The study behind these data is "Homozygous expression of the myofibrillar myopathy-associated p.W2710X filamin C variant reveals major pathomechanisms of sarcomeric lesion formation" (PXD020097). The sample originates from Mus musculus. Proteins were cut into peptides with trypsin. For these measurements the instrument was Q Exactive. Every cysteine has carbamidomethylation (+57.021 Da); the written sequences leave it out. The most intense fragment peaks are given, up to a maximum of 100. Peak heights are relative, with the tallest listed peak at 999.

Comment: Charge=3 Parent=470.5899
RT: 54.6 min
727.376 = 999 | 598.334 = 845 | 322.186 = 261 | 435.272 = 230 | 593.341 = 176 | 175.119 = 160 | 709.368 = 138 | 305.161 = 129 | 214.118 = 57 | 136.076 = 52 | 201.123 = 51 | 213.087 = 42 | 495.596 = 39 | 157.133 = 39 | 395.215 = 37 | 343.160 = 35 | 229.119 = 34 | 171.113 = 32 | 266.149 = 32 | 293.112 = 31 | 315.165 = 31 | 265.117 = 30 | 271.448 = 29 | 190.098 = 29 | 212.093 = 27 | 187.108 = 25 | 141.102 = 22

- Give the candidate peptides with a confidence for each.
  RLIEGNEYIFR - confident, 99%

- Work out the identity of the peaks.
  136.076	immonium Y
175.119	y1
265.117	internal-EY-CO
293.112	internal-EY
305.161	y2-NH3
322.186	y2
435.272	y3
598.334	y4
709.368	y5-H2O
727.376	y5

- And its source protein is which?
  Titin (Ttn, A2ASS6), residues 20148 to 20158.

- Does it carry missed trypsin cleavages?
  Yes, 1; the enzyme did not cut after R1.

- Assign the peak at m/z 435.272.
  The annotation at m/z 435.272 is y3, which stands for the last 3 residues (IFR), charge 1+.

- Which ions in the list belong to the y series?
  y1, y2, y3, y4 and y5.